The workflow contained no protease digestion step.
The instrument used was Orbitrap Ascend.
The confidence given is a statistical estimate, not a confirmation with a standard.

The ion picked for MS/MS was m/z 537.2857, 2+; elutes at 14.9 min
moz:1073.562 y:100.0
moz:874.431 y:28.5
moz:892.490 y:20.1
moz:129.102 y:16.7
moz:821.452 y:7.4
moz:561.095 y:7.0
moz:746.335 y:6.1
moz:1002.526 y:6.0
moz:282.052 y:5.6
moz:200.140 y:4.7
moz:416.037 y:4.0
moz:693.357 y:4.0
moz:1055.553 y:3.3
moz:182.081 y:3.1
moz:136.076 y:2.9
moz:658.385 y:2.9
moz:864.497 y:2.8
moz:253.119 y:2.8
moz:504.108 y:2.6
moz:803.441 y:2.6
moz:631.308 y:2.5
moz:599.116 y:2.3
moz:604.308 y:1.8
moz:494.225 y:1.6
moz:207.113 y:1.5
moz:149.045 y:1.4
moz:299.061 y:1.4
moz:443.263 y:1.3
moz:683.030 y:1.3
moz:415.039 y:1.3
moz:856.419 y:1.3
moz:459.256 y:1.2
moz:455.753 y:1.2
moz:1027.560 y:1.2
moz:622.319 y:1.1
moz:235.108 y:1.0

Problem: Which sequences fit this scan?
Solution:
#1 AKKDSKYAY: 99%

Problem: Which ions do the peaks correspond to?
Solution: 136.076 (Y immonium), 182.081 (y1), 200.140 (b2), 235.108 (y2-H2O), 253.119 (y2), 443.263 (b4), 459.256 (internal-KKDS), 494.225 (internal-DSKY), 631.308 (y5), 658.385 (b6), 746.335 (y6), 803.441 (b7-H2O), 821.452 (b7), 856.419 (y7-H2O), 864.497 (a8), 874.431 (y7), 892.490 (b8), 1002.526 (y8), 1073.562 (precursor)

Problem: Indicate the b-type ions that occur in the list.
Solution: b2, b4, b6, b7 and b8.

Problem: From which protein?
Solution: DNA-directed RNA polymerase II subunit RPB2 (POLR2B, P30876), residues 209 to 217.

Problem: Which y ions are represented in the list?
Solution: y1, y2, y5, y6, y7 and y8.